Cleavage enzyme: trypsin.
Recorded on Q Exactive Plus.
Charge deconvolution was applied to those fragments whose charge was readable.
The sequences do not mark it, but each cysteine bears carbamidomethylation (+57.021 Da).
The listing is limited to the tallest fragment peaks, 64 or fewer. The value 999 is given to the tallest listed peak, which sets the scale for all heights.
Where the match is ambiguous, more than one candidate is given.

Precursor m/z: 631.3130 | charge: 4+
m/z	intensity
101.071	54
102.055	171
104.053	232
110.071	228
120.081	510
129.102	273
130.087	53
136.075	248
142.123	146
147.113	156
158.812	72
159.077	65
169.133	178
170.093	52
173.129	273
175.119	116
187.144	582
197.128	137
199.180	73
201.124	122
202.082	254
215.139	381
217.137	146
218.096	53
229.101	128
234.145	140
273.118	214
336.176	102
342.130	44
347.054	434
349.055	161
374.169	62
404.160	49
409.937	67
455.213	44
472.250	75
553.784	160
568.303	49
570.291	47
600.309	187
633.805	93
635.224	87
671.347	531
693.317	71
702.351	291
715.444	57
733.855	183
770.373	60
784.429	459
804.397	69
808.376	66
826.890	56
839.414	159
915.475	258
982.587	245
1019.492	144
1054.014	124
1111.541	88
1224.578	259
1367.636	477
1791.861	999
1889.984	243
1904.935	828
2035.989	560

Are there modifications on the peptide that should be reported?
No.

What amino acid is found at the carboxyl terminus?
Lysine, written K.

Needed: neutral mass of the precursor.
2521.223 Da, calculated as (m/z − 1.00728) × 4.

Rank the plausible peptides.
ITSNAMINACRDFLMLAQTHSK
Match probability: 0.99

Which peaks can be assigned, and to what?
y15 at 1791.861 | y16 at 1904.935 | a2 at 187.144 | y17 at 2035.989 | y6 at 671.347 | immonium F at 120.081 | y7 at 784.429 | b2 at 215.139 | y1-H2O at 129.102 | y8 at 915.475 | internal SN at 202.082 | immonium M at 104.053 | immonium H at 110.071 | internal SNA at 273.118 | y5 at 600.309 | y14(2+) at 839.414 | y1 at 147.113 | y2 at 234.145 | b2-H2O at 197.128 | y18(2+) at 1054.014 | y6(2+) at 336.176 | y4 at 472.250 | internal TSNA at 374.169 | immonium Q at 101.071 | y1-NH3 at 130.087 | internal SNAM at 404.160

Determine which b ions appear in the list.
b2.